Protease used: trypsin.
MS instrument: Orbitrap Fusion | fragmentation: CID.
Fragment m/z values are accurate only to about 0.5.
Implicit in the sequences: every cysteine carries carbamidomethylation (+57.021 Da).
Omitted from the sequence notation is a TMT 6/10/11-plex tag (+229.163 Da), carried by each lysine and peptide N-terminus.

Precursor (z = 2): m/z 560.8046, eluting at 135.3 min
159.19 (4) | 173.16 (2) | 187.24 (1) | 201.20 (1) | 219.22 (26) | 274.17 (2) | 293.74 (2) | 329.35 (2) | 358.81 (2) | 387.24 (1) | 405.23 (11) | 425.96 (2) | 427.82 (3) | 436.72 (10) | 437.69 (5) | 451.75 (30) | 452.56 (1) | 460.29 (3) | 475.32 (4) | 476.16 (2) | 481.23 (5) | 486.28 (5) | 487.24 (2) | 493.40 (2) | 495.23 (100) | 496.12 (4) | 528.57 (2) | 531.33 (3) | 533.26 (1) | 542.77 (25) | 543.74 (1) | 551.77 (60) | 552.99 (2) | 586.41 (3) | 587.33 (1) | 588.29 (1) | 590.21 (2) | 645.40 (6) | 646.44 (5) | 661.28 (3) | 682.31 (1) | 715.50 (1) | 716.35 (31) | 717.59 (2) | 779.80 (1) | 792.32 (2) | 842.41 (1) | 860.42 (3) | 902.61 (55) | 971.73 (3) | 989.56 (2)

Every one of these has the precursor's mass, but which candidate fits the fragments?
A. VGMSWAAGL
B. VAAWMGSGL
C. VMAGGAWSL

C fits best. Count of matched b and y ions: 3 for A, 3 for B and 15 for C.

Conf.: almost certain
Fragment ions:
* 159.19 = imm W
* 219.22 = y2
* 405.23 = y3
* 460.29 = b2
* 531.33 = b3
* 551.77 = precursor-H2O²⁺
* 645.40 = b5
* 661.28 = y7
* 716.35 = b6
* 792.32 = y8
* 902.61 = b7
* 989.56 = b8